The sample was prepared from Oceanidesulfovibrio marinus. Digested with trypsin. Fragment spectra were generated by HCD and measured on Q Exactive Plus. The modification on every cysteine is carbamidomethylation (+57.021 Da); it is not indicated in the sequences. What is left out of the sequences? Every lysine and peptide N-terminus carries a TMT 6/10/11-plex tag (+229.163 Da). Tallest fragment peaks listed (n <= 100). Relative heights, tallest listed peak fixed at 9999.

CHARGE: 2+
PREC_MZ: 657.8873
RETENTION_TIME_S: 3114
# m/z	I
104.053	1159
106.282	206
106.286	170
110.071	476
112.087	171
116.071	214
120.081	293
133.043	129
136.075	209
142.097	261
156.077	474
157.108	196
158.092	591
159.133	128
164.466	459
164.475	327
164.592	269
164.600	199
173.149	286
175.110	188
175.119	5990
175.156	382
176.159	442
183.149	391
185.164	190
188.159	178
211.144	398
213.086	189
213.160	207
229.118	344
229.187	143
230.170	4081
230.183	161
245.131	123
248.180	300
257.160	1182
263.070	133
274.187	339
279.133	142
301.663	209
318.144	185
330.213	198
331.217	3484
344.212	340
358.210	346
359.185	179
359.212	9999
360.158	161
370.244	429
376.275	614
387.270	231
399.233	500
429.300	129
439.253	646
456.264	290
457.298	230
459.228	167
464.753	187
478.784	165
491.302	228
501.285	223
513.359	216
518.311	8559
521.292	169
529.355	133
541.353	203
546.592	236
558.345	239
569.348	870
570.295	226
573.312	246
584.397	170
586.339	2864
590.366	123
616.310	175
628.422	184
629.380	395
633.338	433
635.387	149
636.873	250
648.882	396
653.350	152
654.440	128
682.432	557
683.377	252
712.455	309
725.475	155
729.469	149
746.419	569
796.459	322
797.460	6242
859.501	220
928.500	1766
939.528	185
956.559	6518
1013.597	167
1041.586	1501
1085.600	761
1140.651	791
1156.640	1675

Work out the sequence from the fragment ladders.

Since the precursor at m/z 657.8873 has charge 2+, its neutral mass is 1313.760 Da.

Here is the y series, read from the C-terminus and starting from water plus a proton (19.018):
y1 175.119: +156.101 = R
y2 274.187: +99.068 = V
y3 387.270: +113.083 = L/I
y4 518.311: +131.041 = M
y5 633.338: +115.027 = D
y6 746.419: +113.081 = L/I
y7 859.501: +113.082 = L/I
y8 956.559: +97.058 = P
MH+ exceeds the last y ion by 358.21, corresponding to E with the terminal +229.16

b series, read from the N-terminus, beginning at a proton (1.007):
b1 359.212: +358.205 = E with the terminal +229.16
b2 456.264: +97.052 = P
b3 569.348: +113.084 = L/I
b4 682.432: +113.084 = L/I
b5 797.460: +115.028 = D
b6 928.500: +131.040 = M
b7 1041.586: +113.086 = L/I
b8 1140.651: +99.065 = V
From the final b ion to the whole peptide (MH+ minus water): 156.11 = R

The peptide assignment is EPIIDMLVR, for which the calculated mass is 1313.758 Da. Caveat: nothing in these steps tells L from I.

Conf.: near certain
Assignments: 359.212 [b1], 518.311 [y4], 956.559 [y8], 797.460 [b5], 175.119 [y1], 230.170 [cleaved tag], 331.217 [a1], 928.500 [b6], 1041.586 [b7], 257.160 [y2-NH3], 104.053 [immonium M], 569.348 [b3], 1140.651 [b8], 439.253 [int(PIID)], 158.092 [y1-NH3], 746.419 [y6], 682.432 [b4], 633.338 [y5], 370.244 [y3-NH3], 211.144 [int(PI)], 648.882 [precursor-H2O 2+], 183.149 [int(PI-CO)], 229.118 [int(ID)], 274.187 [y2], 456.264 [b2], 683.377 [int(PIIDML)], 387.270 [y3], 570.295 [int(PIIDM)], 501.285 [y4-NH3], 859.501 [y7], 213.160 [int(LV)], 541.353 [a3], 157.108 [y1-H2O], 185.164 [int(LV-CO)], 939.528 [y8-NH3], 616.310 [y5-NH3], 112.087 [immonium R-NH3], 459.228 [int(DMLV)], 478.784 [y8 2+], 360.158 [int(IDM)], 654.440 [a4], 245.131 [int(ML)]
Another precursor seems to contribute: VVTVTPDTPLDQVANLM[Oxidation]VDK, 4+, precursor 658.12. Ions: 376.275 [y1], 491.302 [y2], 529.355 [b3], 590.366 [y3], 628.422 [b4], 729.469 [b5]